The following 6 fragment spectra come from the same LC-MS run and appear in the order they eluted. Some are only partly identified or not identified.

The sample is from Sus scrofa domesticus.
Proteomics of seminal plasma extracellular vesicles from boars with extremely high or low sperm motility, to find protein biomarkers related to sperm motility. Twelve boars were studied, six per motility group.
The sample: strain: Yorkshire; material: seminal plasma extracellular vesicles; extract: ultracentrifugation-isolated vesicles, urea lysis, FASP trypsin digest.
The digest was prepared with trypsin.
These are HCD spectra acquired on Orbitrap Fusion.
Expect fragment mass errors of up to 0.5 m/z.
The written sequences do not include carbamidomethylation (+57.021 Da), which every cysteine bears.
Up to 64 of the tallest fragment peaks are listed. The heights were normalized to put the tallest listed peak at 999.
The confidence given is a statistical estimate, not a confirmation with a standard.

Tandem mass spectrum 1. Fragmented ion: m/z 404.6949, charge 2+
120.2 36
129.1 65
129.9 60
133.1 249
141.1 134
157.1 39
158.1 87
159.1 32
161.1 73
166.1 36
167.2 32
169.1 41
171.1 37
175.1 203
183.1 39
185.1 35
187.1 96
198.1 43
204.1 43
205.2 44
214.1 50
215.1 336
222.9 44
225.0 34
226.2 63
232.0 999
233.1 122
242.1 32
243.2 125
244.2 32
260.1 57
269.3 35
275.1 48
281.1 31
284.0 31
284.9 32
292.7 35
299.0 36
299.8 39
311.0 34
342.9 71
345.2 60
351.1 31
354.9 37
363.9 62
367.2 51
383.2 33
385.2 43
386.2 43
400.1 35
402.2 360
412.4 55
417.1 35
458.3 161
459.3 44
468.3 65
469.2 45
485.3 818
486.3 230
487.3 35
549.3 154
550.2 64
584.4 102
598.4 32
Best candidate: CVM(ox)GLGR, probability 0.99
Modifications: oxidation on M3
Fragment assignments: 175.1 [y1], 345.2 [y3], 402.2 [y4], 549.3 [y5], 260.1 [b2], 157.1 [y1-H2O], 158.1 [y1-NH3], 214.1 [y2-H2O], 385.2 [y4-NH3], 242.1 [b2-H2O], 133.1 [a1], 232.0 [y2 or a2], 550.2 [y5 isotope]

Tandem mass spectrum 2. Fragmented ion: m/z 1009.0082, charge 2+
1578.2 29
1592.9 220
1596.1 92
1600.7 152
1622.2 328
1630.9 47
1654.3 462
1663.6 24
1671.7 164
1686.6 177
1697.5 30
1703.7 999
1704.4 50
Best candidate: GRSESQMDITDINTPKPK, probability 0.60
Fragment assignments: none

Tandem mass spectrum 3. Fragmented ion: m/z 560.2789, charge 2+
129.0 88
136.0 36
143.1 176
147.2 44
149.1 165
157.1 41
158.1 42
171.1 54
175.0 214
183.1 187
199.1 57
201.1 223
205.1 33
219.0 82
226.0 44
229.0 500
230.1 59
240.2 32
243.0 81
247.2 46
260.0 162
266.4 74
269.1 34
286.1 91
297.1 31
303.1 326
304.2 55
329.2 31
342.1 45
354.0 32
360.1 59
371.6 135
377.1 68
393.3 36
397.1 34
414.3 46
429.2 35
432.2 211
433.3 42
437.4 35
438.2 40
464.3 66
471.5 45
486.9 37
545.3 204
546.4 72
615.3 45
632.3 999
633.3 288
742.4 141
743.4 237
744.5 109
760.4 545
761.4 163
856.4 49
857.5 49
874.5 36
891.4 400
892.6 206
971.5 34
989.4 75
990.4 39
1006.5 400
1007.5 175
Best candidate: LDMQSLEQR, probability 0.99
Modifications: none
Fragment assignments: 175.0 [y1], 303.1 [y2], 432.2 [y3], 545.3 [y4], 632.3 [y5], 760.4 [y6], 891.4 [y7], 1006.5 [y8], 229.0 [b2], 360.1 [b3], 157.1 [y1-H2O], 158.1 [y1-NH3], 286.1 [y2-NH3], 414.3 [y3-H2O], 615.3 [y5-NH3], 742.4 [y6-H2O], 743.4 [y6-NH3], 371.6 [y6-H2O 2+], 989.4 [y8-NH3], 342.1 [b3-H2O], 201.1 [a2], 433.3 [y3 isotope], 546.4 [y4 isotope], 633.3 [y5 isotope], 744.5 [y6-NH3 isotope], 761.4 [y6 isotope], 892.6 [y7 isotope], 990.4 [y8-NH3 isotope], 1007.5 [y8 isotope]

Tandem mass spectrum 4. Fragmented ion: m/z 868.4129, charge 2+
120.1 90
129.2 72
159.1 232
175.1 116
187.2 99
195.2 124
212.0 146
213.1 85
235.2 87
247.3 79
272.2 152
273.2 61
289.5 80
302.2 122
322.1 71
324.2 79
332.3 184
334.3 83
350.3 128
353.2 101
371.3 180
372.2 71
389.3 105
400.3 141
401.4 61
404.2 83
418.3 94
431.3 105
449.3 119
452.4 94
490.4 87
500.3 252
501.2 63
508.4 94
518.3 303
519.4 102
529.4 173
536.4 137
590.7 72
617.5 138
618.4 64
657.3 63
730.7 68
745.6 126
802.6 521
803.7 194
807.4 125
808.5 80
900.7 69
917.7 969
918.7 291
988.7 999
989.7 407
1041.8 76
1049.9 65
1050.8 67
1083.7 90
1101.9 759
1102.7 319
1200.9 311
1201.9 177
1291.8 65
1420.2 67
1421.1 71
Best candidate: SVDSFVLADGSEEQPR, probability 0.99
Modifications: none
Fragment assignments: 272.2 [y2], 400.3 [y3], 529.4 [y4], 745.6 [y6], 802.6 [y7], 917.7 [y8], 988.7 [y9], 1101.9 [y10], 1200.9 [y11], 187.2 [b2], 302.2 [b3], 389.3 [b4], 536.4 [b5], 900.7 [y8-NH3], 1083.7 [y10-H2O], 371.3 [b4-H2O], 518.3 [b5-H2O], 617.5 [b6-H2O], 730.7 [b7-H2O], 159.1 [a2], 508.4 [a5], 1050.8 [a11], 120.1 [imm. F], 519.4 [b5-H2O isotope], 618.4 [b6-H2O isotope], 803.7 [y7 isotope], 918.7 [y8 isotope], 989.7 [y9 isotope], 1102.7 [y10 isotope], 1201.9 [y11 isotope]

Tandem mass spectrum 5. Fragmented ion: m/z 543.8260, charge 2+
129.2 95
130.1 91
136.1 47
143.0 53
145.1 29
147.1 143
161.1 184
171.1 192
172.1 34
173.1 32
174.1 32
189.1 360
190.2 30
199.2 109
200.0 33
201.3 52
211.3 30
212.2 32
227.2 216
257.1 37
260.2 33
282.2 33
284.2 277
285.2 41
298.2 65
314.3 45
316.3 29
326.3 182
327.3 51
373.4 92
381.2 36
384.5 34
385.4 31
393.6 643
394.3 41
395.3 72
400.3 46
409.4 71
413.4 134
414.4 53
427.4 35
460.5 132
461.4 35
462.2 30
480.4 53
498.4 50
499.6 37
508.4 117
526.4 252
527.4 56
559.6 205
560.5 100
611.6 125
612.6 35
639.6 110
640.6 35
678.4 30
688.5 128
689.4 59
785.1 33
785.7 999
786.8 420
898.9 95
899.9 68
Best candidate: TSLPEVSLLK, probability 0.99
Modifications: none
Fragment assignments: 147.1 [y1], 260.2 [y2], 373.4 [y3], 460.5 [y4], 559.6 [y5], 688.5 [y6], 785.7 [y7], 393.6 [y7 2+], 898.9 [y8], 189.1 [b2], 129.2 [y1-H2O], 171.1 [b2-H2O], 284.2 [b3-H2O], 161.1 [a2], 461.4 [y4 isotope], 560.5 [y5 isotope], 689.4 [y6 isotope], 786.8 [y7 isotope], 899.9 [y8 isotope]

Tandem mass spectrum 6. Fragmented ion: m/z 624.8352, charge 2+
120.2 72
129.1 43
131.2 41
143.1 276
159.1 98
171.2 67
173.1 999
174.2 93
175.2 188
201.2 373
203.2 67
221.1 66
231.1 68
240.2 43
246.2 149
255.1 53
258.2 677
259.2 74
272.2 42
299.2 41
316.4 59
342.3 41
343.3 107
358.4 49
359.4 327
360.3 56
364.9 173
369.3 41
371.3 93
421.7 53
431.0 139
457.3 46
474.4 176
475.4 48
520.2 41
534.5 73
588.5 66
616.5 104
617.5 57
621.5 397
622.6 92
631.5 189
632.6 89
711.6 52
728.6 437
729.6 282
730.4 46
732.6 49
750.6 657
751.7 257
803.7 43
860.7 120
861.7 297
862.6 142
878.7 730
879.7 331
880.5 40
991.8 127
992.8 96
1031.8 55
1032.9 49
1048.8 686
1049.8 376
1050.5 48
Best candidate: SLGLQEFDIAR, probability 0.99
Modifications: none
Fragment assignments: 175.2 [y1], 246.2 [y2], 359.4 [y3], 474.4 [y4], 621.5 [y5], 750.6 [y6], 878.7 [y7], 991.8 [y8], 1048.8 [y9], 201.2 [b2], 258.2 [b3], 371.3 [b4], 342.3 [y3-NH3], 457.3 [y4-NH3], 732.6 [y6-H2O], 860.7 [y7-H2O], 861.7 [y7-NH3], 431.0 [y7-H2O 2+], 1031.8 [y9-NH3], 240.2 [b3-H2O], 173.1 [a2], 343.3 [a4], 120.2 [imm. F], 360.3 [y3 isotope], 475.4 [y4 isotope], 622.6 [y5 isotope], 751.7 [y6 isotope], 862.6 [y7-NH3 isotope], 879.7 [y7 isotope], 992.8 [y8 isotope], 1049.8 [y9 isotope]